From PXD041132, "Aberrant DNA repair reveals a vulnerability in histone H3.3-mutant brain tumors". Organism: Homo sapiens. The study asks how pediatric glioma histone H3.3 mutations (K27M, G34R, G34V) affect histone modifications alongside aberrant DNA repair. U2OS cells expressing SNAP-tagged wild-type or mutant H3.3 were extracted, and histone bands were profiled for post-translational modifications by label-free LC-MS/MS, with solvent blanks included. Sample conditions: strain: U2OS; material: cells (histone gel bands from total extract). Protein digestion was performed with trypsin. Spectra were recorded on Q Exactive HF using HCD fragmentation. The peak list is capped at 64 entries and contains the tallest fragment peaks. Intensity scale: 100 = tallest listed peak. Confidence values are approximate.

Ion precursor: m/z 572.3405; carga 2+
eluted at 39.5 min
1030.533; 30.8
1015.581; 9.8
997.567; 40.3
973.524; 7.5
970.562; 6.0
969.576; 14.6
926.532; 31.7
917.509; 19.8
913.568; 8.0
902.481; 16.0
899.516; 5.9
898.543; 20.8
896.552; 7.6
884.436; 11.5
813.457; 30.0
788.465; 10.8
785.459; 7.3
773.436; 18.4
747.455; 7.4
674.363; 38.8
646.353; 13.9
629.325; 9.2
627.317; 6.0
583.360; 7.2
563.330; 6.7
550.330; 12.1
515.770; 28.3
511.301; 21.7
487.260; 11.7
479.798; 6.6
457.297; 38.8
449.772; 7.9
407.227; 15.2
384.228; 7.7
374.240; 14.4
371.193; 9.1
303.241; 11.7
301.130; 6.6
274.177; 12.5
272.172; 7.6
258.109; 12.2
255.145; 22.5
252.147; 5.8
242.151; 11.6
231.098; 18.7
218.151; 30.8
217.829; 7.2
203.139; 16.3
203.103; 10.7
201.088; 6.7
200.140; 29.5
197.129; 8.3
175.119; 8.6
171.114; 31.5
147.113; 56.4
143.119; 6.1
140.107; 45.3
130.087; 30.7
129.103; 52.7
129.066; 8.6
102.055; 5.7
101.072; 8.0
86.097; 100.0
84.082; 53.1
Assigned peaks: 84.082 immonium K-NH3; 86.097 immonium L/I; 102.055 immonium E; 129.103 y1-H2O; 130.087 y1-NH3; 147.113 y1; 200.140 y2-H2O; 203.103 a2; 218.151 y2; 231.098 b2; 407.227 b6²⁺; 457.297 y7²⁺; 563.330 prec-H2O²⁺; 583.360 int(IREK[+56.0262]); 629.325 b5; 813.457 b6; 896.552 y7-NH3; 926.532 b7; 969.576 a8; 997.567 b8
Best hit: TEIREK[+56.0262]LAK
Confidence: good
Alternatives: nothing close
Mods: propionylation on K6
Theoretical neutral mass: 1142.6659 Da
Intensity explained: 50%
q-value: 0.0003
Protein: Small ribosomal subunit protein eS24 (RPS24, P62847)
Protein positions: 38-46
Taxon: Homo sapiens